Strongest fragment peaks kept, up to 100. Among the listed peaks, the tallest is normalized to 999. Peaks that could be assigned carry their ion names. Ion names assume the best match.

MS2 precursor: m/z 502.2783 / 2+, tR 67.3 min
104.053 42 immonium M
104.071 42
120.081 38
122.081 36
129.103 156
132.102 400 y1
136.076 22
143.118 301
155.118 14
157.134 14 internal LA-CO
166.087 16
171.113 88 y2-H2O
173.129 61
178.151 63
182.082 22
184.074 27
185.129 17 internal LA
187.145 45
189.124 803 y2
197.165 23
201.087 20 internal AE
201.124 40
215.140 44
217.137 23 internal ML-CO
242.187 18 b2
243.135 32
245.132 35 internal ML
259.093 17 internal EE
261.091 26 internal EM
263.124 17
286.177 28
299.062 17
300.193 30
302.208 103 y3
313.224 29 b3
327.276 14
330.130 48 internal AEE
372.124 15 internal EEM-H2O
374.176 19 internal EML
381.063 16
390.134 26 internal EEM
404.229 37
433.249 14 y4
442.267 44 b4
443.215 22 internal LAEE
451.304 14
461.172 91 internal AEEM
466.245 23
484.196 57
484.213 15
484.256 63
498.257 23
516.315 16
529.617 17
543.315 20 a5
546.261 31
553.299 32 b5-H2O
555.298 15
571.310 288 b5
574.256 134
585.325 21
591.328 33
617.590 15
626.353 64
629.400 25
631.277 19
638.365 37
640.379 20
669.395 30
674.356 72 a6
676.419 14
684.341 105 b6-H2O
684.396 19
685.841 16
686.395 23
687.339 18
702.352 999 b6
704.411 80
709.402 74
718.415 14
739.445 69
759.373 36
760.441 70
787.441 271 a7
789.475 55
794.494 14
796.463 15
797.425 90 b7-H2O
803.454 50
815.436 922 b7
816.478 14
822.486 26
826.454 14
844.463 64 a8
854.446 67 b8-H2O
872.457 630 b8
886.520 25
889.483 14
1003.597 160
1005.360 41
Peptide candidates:
- KLAEEMLGL, almost certain
PTMs: none | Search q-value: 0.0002 | Protein: Vesicle transport protein USE1 (USE1, Q9NZ43) | Order not fixed by the main ion series: K1-L2

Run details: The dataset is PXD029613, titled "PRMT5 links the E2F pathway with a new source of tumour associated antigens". The sample analysed here came from Homo sapiens. Immunopeptidomics of HLA class I peptides from HCT116 colon cancer cells treated with the PRMT5 inhibitor T1-44 or DMSO vehicle. The aim is to find retained-intron-derived peptides presented on MHC class I after PRMT5 inhibition. The sample: strain: HCT116; material: colon cancer cells. No protease was added before measurement. Run on Orbitrap Fusion Lumos.